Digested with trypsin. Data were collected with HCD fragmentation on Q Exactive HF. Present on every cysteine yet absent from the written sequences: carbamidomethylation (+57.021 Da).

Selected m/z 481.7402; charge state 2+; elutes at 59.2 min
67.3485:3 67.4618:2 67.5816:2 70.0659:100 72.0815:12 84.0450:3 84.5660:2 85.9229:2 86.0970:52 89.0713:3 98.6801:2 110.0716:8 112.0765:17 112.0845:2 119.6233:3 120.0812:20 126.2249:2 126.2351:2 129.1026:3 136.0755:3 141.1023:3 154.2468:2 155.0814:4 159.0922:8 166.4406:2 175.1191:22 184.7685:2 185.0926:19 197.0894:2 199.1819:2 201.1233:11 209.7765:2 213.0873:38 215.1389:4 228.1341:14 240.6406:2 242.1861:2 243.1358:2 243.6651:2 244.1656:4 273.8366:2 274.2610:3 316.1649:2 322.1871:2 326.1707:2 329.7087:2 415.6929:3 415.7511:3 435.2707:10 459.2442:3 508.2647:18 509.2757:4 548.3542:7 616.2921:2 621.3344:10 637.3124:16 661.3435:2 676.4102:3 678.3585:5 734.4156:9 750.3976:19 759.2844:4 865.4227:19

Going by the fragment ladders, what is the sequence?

At charge 2+, a precursor m/z of 481.7402 gives a neutral mass of 961.466 Da.

y series (read from the C-terminus; start 19.018, water plus a proton):
y1 175.1191: +156.1013 = R
y2 322.1871: +147.0680 = F
y3 508.2647: +186.0776 = W
y4 637.3124: +129.0477 = E
y5 750.3976: +113.0852 = L/I
y6 865.4227: +115.0251 = D
Last y -> MH+ (whole peptide): 97.05 = P

b series, read from the N-terminus, beginning at a proton (1.007):
b2 213.0873: +212.0800 = a mass that would fit D + P
b3 326.1707: +113.0834 = L/I

Spectrum assigned to PDIEWFR (calc. 961.466 Da). The steps do not tell L from I, so the letters chosen there are not shown by the ladders.

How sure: firm
Peak identities: 175.1191 [y1], 322.1871 [y2], 508.2647 [y3], 637.3124 [y4], 750.3976 [y5], 865.4227 [y6], 213.0873 [b2], 326.1707 [b3], 185.0926 [a2], 215.1389 [int. IE-CO], 243.1358 [int. IE], 70.0659 [immonium P], 84.0450 [immonium E-H2O], 86.0970 [immonium L/I], 120.0812 [immonium F], 159.0922 [immonium W]